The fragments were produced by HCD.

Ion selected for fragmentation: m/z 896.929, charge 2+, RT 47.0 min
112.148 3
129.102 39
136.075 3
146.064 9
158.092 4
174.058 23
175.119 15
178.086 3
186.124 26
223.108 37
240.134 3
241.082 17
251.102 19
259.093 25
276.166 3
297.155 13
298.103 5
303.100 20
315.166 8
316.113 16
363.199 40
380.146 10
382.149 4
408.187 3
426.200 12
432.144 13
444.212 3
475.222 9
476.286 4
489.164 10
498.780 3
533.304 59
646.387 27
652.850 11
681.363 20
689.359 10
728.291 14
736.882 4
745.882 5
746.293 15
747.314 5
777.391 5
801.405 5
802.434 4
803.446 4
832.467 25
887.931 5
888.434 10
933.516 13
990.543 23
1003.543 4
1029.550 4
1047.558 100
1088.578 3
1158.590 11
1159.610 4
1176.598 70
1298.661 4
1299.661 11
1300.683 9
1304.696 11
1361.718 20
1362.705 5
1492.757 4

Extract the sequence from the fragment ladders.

The precursor m/z of 896.929 at charge 2+ translates to a neutral mass of 1791.843 Da.

y series, reading in from the C-terminus, initial value water plus a proton (19.018):
y1 175.119: +156.101 = R
y2 276.166: +101.047 = T
y3 363.199: +87.033 = S
y4 476.286: +113.087 = L/I
y5 533.304: +57.018 = G
y6 646.387: +113.083 = L/I
y7 832.467: +186.080 = W
y8 933.516: +101.049 = T
y9 990.543: +57.027 = G
y10 1047.558: +57.015 = G
y11 1176.598: +129.040 = E
y12 1304.696: +128.098 = K
y13 1361.718: +57.022 = G
Difference between MH+ and the last y ion: 431.13 = an unassigned stretch

b ladder from the N-terminus, baseline proton = 1.007:
b1 174.058: +173.051 = M with the terminal +42.01
b2 303.100: +129.042 = E
b3 432.144: +129.044 = E
b4 489.164: +57.020 = G

Matched to (ac)-MEEGKEGGTWLGISTR, 1791.846 Da calc. Note that the steps do not separate L from I.

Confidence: high
Peaks accounted for: 1047.558 y10, 1176.598 y11, 533.304 y5, 363.199 y3, 646.387 y6, 186.124 internal GK, 832.467 y7, 259.093 internal EE, 990.543 y9, 174.058 b1, 1361.718 y13, 303.100 b2, 681.363 y13(2+), 241.082 internal EE-H2O, 316.113 internal EEG, 175.119 y1, 728.291 b6-H2O, 432.144 b3, 933.516 y8, 297.155 internal EGK-H2O, 652.850 y12(2+), 1158.590 y11-H2O, 1304.696 y12, 489.164 b4, 888.434 precursor-H2O(2+)+i, 146.064 a1, 315.166 internal EGK, 298.103 internal EEG-H2O, 887.931 precursor-H2O(2+), 801.405 y15-H2O(2+), 745.882 y14(2+), 736.882 y14-H2O(2+), 158.092 y1-NH3, 476.286 y4, 1029.550 y10-H2O, 444.212 internal EEGK, 276.166 y2